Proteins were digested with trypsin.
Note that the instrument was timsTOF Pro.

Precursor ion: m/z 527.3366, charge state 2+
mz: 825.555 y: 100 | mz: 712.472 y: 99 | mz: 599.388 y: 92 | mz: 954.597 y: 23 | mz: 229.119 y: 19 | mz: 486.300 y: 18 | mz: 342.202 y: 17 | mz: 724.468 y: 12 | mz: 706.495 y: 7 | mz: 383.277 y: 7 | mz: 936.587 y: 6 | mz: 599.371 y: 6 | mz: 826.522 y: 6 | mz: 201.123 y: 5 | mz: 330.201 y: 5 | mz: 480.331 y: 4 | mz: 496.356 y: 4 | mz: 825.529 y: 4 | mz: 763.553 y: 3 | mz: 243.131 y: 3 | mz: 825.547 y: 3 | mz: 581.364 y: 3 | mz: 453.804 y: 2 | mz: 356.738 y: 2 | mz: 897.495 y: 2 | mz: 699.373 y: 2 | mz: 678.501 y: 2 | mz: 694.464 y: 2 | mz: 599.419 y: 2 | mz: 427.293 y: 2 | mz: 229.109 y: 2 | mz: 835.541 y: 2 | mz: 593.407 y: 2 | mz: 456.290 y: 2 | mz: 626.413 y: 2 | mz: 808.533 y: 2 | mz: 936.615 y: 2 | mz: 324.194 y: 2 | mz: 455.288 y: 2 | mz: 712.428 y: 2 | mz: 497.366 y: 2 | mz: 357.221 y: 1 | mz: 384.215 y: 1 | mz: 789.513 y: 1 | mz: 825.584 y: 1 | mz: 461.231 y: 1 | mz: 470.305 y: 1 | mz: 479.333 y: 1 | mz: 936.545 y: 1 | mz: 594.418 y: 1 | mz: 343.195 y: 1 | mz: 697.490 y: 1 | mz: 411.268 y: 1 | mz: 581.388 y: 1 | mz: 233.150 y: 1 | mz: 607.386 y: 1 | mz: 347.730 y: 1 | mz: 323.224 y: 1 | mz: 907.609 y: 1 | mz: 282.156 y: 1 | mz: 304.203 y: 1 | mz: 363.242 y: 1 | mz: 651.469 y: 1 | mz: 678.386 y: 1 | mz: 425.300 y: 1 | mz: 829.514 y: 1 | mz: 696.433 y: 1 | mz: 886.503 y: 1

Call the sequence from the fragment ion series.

The precursor appears at m/z 527.3366 with charge 2+; its neutral mass is 1052.659 Da.

y ladder as read from the C-terminus, with water plus a proton (19.018) as the base:
y2 233.150: +214.132 = tentatively L/I + T, order unknown
y3 330.201: +97.051 = P
y4 486.300: +156.099 = R
y5 599.388: +113.088 = L/I
y6 712.472: +113.084 = L/I
y7 825.555: +113.083 = L/I
y8 954.597: +129.042 = E
Going from the last y ion to the whole peptide (MH+): 99.07 = V

Starting from a proton (1.007), the b series reads from the N-terminus:
b2 229.119: +228.112 = tentatively D + L/I, or E + V, or M + P, order unknown
b3 342.202: +113.083 = L/I
b4 455.288: +113.086 = L/I
b6 724.468: +269.180 = tentatively L/I + R, order unknown
Subtract the last b ion from the whole peptide (MH+, less water): 311.19 = residues not identified by this step

Together the steps give VELLLRP<gap 214.132>, with each open stretch written as its mass. L stands for leucine or isoleucine, which have the same mass.

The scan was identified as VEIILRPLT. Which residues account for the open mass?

214.132: LT, 214.132 by calculation
Peptide mass: 1052.659 Da (calculated).

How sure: 0.99
Fragment matches: 825.555 y7; 712.472 y6; 599.388 y5; 954.597 y8; 229.119 b2; 486.300 y4; 342.202 b3; 724.468 b6; 383.277 int ILR; 936.587 y8-H2O; 201.123 a2; 330.201 y3; 480.331 int ILRP; 243.131 int EI; 356.738 y6^2+; 694.464 y6-H2O; 427.293 a4; 808.533 y7-NH3; 324.194 b3-H2O; 455.288 b4; 411.268 b7^2+; 581.388 y5-H2O; 233.150 y2; 347.730 y6-H2O^2+